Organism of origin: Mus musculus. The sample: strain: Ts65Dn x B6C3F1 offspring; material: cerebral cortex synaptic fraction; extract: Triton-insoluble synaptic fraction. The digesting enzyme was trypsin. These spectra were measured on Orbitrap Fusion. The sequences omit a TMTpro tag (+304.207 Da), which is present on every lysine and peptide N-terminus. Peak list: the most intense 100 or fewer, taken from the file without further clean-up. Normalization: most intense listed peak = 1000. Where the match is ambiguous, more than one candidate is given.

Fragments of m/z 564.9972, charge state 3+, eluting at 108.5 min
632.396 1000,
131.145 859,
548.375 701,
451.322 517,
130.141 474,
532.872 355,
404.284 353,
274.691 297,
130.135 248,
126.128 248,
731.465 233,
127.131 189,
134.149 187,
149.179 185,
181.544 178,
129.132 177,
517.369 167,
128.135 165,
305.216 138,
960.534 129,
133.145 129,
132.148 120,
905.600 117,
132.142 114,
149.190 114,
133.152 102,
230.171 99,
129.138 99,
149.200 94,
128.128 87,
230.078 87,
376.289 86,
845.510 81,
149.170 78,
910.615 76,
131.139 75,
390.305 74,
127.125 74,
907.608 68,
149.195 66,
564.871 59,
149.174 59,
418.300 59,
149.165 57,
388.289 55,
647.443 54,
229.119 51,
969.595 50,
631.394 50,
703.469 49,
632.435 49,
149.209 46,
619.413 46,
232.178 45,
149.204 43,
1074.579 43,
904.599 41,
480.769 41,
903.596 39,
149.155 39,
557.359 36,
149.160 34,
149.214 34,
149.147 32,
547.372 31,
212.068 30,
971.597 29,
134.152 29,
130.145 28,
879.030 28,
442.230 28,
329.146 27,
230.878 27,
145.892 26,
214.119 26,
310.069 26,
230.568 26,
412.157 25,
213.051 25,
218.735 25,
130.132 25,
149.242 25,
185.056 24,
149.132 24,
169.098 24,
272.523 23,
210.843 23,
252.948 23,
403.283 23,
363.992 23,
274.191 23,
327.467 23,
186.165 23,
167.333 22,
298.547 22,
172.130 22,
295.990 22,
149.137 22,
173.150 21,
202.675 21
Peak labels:
y(1) +K 451.32
y(2) +P 548.38
y(2)(2+) 274.69
y(3) +A 619.41
b(1) +V 404.28
b(2) +L 517.37
b(3) +D 632.40
b(4) +V 731.47
b(5) +N 845.51
b(6) +D 960.53
b(7) +N 1074.58
a(1) 376.29
a(4) 703.47
internal AP 169.10
internal VN 214.12
internal LD 229.12
internal ND 230.08
internal DVN 329.15
internal LDVN 442.23
intact tag 305.22
reporter 126.13
reporter 127.13
reporter 127.13
reporter 128.13
reporter 128.14
reporter 129.13
reporter 129.14
reporter 130.13
reporter 130.14
reporter 130.14
reporter 130.15
reporter 131.14
reporter 131.15
reporter 132.14
reporter 132.15
reporter 133.15
reporter 133.15
reporter 134.15
reporter 134.15
Assignment: VLDVNDNAPK
Confidence in the match: almost certain, 99%
Lower-ranked matches: n/a
Mods: only the fixed ones | Precursor mass error: -0.3 ppm | Bond coverage: 9 of 9 | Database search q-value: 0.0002